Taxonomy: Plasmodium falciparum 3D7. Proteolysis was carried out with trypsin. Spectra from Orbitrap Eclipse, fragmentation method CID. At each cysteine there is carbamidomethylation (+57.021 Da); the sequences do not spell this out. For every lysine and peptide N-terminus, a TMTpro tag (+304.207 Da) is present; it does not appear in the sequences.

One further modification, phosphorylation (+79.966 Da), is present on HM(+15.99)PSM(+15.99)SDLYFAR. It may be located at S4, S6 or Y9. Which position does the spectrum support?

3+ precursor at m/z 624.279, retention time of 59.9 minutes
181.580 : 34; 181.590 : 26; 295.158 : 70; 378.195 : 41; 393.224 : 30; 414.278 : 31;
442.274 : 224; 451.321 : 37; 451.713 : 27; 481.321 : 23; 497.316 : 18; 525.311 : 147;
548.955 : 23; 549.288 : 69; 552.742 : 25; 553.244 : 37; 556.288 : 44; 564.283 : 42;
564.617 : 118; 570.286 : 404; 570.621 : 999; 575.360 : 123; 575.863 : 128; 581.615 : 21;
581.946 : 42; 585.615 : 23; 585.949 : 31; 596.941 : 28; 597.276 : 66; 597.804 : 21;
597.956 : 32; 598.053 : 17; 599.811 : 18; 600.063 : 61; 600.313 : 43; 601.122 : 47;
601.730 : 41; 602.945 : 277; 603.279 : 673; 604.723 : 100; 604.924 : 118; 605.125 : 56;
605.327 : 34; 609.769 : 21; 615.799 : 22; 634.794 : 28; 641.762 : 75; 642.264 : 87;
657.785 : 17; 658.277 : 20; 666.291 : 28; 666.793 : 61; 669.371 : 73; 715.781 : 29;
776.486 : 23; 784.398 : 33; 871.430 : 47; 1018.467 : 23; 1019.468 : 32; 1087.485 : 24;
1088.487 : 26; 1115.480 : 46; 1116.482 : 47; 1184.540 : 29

Agreement with y7 at 871.430 and y8 at 1018.467 is found for S4 but not for S6. The ion evidence from y4 at 556.288, y5 at 669.371 and y7 at 871.430 matches a modified S4 and not a modification on Y9. S4 carries the modification: HM(+15.99)PS(+79.97)M(+15.99)SDLYFAR.

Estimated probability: 0.99
Explained peaks:
y3: 393.224
y4: 556.288
y5: 669.371
y6: 784.398
y7: 871.430
y8: 1018.467
y10²⁺: 641.762
b1: 442.274
b2²⁺: 295.158
b7²⁺: 601.730
b8²⁺: 658.277
y9-H3PO4: 1087.485
y10-H3PO4: 1184.540
y11-H3PO4²⁺: 666.291
b2-CH4SO: 525.311
b4-H3PO4²⁺: 378.195
b5-H3PO4²⁺: 451.713
b7-H3PO4²⁺: 552.742
a1: 414.278
p-CH4SO³⁺: 602.945
y10²⁺ isotope: 642.264
y9-H3PO4 isotope: 1088.487